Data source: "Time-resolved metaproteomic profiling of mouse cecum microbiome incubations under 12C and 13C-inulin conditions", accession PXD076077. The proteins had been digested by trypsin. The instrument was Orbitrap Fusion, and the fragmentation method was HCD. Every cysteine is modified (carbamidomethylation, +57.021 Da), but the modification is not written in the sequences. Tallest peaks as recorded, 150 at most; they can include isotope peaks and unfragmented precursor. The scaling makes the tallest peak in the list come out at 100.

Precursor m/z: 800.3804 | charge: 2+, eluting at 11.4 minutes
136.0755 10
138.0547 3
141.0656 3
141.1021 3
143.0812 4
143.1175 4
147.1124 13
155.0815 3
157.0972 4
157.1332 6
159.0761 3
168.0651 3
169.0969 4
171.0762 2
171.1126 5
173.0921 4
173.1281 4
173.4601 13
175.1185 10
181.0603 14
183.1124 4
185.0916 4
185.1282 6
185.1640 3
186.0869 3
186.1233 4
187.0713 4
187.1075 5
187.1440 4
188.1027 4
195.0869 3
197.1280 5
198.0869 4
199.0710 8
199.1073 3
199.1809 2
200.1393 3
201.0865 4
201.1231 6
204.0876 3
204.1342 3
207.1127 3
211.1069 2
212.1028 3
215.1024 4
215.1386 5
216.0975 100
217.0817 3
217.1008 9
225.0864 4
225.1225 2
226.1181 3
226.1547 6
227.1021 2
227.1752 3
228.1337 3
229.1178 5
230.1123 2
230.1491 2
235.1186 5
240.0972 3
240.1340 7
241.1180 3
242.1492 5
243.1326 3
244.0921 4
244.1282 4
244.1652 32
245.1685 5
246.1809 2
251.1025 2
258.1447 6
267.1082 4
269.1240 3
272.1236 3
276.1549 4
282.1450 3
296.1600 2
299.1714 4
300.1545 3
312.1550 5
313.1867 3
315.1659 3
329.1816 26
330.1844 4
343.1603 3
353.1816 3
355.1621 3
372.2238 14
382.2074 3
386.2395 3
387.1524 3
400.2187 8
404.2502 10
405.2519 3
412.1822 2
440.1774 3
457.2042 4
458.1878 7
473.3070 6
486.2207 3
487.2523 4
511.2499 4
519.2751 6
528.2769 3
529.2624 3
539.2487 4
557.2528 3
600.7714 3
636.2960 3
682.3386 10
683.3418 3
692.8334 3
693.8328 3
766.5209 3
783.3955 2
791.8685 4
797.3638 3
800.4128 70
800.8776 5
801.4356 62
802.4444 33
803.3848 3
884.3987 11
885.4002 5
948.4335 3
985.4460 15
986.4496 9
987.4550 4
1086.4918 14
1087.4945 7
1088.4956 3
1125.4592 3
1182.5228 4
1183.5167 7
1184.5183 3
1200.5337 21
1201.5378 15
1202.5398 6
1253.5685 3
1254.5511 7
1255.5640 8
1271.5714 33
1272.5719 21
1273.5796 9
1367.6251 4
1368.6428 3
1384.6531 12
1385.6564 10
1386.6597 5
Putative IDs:
1. SQIANTTSDYDKEK (confidence 99%)
Modifications: none
Molecular formula: C66H106N18O28
Calculated monoisotopic mass: 1598.7424 Da
Matched intensity: 50%
Bond coverage: 12 of 13
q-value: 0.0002
Order not fixed by the main ion series: S1-Q2
Peak labels: 147.1124 (y(1)), 276.1549 (y(2)), 404.2502 (y(3)), 519.2751 (y(4)), 682.3386 (y(5)), 797.3638 (y(6)), 884.3987 (y(7)), 985.4460 (y(8)), 1086.4918 (y(9)), 1200.5337 (y(10)), 600.7714 (y(10)++), 1271.5714 (y(11)), 636.2960 (y(11)++), 1384.6531 (y(12)), 692.8334 (y(12)++), 216.0975 (b(2)), 329.1816 (b(3)), 400.2187 (b(4)), 803.3848 (b(8)), 258.1447 (y(2)-H2O), 386.2395 (y(3)-H2O), 1182.5228 (y(10)-H2O), 1183.5167 (y(10)-NH3), 1253.5685 (y(11)-H2O), 1254.5511 (y(11)-NH3), 1367.6251 (y(12)-NH3), 198.0869 (b(2)-H2O), 199.0710 (b(2)-NH3), 312.1550 (b(3)-NH3), 382.2074 (b(4)-H2O), 188.1027 (a(2)), 372.2238 (a(4)), 791.8685 (precursor-NH3++), 157.1332 (internal-IA-CO), 185.1282 (internal-IA), 186.0869 (internal-AN), 242.1492 (internal-QI), 244.1282 (internal-DK), 299.1714 (internal-IAN), 313.1867 (internal-QIA), 136.0755 (immonium Y), 217.1008 (b(2) iso1), 330.1844 (b(3) iso1), 405.2519 (y(3) iso1), 683.3418 (y(5) iso1), 885.4002 (y(7) iso1), 986.4496 (y(8) iso1), 987.4550 (y(8) iso2), 1087.4945 (y(9) iso1), 1088.4956 (y(9) iso2), 1184.5183 (y(10)-NH3 iso1), 1201.5378 (y(10) iso1), 1202.5398 (y(10) iso2), 1255.5640 (y(11)-NH3 iso1), 1272.5719 (y(11) iso1), 1273.5796 (y(11) iso2), 1385.6564 (y(12) iso1), 1386.6597 (y(12) iso2)